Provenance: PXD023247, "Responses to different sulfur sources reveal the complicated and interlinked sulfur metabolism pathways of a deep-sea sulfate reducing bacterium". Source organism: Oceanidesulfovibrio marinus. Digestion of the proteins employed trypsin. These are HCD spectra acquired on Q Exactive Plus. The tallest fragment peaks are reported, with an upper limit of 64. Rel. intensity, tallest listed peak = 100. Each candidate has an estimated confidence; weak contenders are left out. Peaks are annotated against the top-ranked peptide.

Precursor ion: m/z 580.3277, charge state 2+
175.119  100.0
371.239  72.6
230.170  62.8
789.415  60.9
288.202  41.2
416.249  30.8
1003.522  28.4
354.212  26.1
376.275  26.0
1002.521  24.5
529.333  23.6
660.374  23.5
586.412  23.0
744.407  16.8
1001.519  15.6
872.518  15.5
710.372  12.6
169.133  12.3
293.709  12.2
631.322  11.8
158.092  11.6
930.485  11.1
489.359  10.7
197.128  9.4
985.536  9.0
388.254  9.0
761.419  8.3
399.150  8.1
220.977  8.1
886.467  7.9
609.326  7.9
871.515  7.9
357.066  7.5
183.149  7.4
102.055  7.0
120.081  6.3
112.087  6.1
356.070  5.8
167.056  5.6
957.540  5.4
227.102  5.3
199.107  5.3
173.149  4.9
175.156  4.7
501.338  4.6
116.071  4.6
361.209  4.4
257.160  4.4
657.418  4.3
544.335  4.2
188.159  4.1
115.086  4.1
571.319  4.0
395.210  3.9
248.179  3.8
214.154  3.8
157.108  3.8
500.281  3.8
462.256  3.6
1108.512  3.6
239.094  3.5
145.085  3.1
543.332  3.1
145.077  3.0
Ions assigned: 175.119: y1; 371.239: y3; 500.281: y4; 631.322: y5; 744.407: y6; 416.249: b1; 529.333: b2; 660.374: b3; 789.415: b4; 886.467: b5; 985.536: b6; 157.108: y1-18; 158.092: y1-17; 257.160: y2-17; 354.212: y3-17; 388.254: a1; 501.338: a2; 761.419: a4; 957.540: a6; 571.319: precursor-18^2+; 169.133: int PV-28; 197.128: int PV; 199.107: int EP-28; 227.102: int EP; 102.055: imm(E); 112.087: imm(R-17); 230.170: intact tag
Interpretation: (+229.16)-WIMEPVR, almost certain
Chemical formula: C51[13C]4H87N12[15N]O12S | Precursor error: -1.2 ppm | Explained intensity: 61% | Backbone bonds with an ion: 6 of 6 | Neutral mass: 1158.641 Da | Specificity: one end was not made by the enzyme